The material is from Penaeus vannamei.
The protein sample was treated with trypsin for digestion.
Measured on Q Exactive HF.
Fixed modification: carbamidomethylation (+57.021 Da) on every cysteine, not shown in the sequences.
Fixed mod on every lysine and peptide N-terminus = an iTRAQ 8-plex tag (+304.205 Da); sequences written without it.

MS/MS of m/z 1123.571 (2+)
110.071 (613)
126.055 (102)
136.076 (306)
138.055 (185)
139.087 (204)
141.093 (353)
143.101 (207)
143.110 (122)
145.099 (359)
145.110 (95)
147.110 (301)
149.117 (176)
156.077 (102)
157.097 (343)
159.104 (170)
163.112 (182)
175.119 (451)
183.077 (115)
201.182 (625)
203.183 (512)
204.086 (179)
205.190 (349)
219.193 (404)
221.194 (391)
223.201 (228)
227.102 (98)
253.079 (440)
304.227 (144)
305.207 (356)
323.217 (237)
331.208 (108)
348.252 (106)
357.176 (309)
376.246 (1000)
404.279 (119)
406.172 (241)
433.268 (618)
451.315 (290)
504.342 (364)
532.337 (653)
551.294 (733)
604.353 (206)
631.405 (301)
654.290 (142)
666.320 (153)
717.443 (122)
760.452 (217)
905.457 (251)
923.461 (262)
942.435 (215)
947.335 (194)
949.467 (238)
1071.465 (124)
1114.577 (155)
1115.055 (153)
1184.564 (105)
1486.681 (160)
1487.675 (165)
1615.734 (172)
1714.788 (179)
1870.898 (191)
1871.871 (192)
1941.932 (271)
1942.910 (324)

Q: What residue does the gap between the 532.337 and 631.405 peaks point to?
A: The gap comes to 99.068. The residue that fits is valine (V), residue mass 99.068.

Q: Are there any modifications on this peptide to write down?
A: No modifications to list.

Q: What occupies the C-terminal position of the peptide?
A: Arginine (R).

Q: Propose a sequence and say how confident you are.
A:
* AGVVESNTIEFEDFQTR	secure, 99%

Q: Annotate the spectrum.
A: 175.119 y(1); 348.252 a(1); 376.246 b(1); 433.268 b(2); 504.342 a(3); 532.337 b(3); 551.294 y(4); 631.405 b(4); 666.320 y(5); 760.452 b(5); 942.435 y(7); 1071.465 y(8); 1114.577 prec-H2O²⁺; 1115.055 prec-NH3²⁺; 1184.564 y(9); 1486.681 y(12); 1487.675 y(12) M+1; 1615.734 y(13); 1714.788 y(14); 1870.898 y(16)

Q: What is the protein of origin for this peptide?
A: Fibronectin type-III domain-containing protein (C7M84_009145, A0A3R7PHX2), residues 2249 to 2265.